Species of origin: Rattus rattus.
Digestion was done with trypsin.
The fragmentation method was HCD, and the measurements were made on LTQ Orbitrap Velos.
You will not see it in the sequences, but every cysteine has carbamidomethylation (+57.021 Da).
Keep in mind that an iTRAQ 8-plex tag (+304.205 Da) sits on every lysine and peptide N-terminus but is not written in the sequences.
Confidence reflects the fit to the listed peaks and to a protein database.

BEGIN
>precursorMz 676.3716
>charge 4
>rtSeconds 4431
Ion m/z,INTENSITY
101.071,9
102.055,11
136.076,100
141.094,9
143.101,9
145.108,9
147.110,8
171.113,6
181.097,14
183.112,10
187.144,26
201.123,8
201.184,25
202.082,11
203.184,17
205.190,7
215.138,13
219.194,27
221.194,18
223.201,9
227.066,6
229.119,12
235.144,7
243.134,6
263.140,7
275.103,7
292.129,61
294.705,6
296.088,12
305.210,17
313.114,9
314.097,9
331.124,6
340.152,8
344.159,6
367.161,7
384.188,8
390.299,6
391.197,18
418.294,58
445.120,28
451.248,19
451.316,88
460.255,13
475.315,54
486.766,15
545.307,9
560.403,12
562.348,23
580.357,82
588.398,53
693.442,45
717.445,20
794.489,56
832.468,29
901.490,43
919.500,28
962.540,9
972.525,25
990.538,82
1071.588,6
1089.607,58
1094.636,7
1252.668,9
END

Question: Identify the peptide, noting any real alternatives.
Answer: IGIEDSAVYQVESNVTLEK
Match confidence: 0.99

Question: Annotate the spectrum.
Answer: 101.07 imm(Q), 102.06 imm(E), 136.08 imm(Y), 171.11 internal-GI, 183.11 internal-VT-H2O, 187.14 internal-TL-CO, 201.12 internal-VT, 202.08 internal-SN, 215.14 internal-TL, 229.12 internal-VE, 235.14 internal-VY-CO, 243.13 internal-IE, 263.14 internal-VY, 292.13 internal-YQ, 305.21 cleaved tag, 313.11 internal-ESN-H2O, 331.12 internal-ESN, 390.30 a1, 391.20 internal-VYQ, 418.29 b1, 451.32 y1, 475.32 b2, 560.40 a3, 562.35 y2-H2O, 580.36 y2, 588.40 b3, 693.44 y3, 717.45 b4, 794.49 y4, 832.47 b5, 901.49 b6-H2O, 919.50 b6, 962.54 a7, 972.53 b7-H2O, 990.54 b7, 1071.59 b8-H2O, 1089.61 b8, 1094.64 y7, 1252.67 b9

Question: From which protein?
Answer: Longevity assurance homolog 5 (S. cerevisiae) (Predicted), isoform CRA_a (Cers5, A6KCH5, Rattus norvegicus), residues 76 to 94.

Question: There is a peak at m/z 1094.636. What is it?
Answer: That peak, m/z 1094.636, is y7: the last 7 residues (SNVTLEK), charge 1+.